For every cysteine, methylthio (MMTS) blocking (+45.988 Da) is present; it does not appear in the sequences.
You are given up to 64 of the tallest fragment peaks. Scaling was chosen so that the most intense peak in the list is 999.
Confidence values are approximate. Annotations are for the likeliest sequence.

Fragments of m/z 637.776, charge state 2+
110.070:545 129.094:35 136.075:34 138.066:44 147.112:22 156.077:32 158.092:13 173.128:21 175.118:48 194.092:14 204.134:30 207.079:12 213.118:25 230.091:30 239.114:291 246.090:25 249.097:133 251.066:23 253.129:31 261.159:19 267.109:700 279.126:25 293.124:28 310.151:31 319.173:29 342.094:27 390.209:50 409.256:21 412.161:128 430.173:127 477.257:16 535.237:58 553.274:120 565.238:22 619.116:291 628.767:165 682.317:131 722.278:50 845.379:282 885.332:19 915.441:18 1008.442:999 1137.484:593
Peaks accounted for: 110.070 (immonium H) | 136.075 (immonium Y) | 158.092 (y1-NH3) | 175.118 (y1) | 239.114 (a2) | 249.097 (b2-H2O) | 267.109 (b2) | 319.173 (y3) | 390.209 (y4) | 412.161 (b3-H2O) | 430.173 (b3) | 553.274 (y5) | 628.767 (prec-H2O^2) | 682.317 (y6) | 722.278 (b5) | 845.379 (y7) | 885.332 (b6) | 1008.442 (y8) | 1137.484 (y9)
Likeliest peptide: HEYYEYAGSR (0.99)
PTMs: none; Cleavages seen: 8 of 9; Source protein: Transforming growth factor beta mimic 7 (A0A2P1IQ85); Protein positions: 190-199; Organism: Heligmosomoides polygyrus; Order not fixed by the main ion series: G8-S9

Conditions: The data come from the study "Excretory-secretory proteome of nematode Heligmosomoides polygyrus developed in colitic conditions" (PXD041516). Organism: Heligmosomoides polygyrus bakeri. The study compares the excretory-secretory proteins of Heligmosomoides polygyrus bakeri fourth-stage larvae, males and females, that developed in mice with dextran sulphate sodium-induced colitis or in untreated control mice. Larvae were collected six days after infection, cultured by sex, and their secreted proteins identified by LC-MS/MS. L4 larvae collected 6 days post infection, cultured in vitro by sex; excretory-secretory proteins trypsin digested; LC-MS/MS on LTQ Orbitrap Elite (HCD); Mascot search against NCBInr Nematoda. Digestion was done with trypsin. Tandem mass spectra were obtained on LTQ Orbitrap Elite.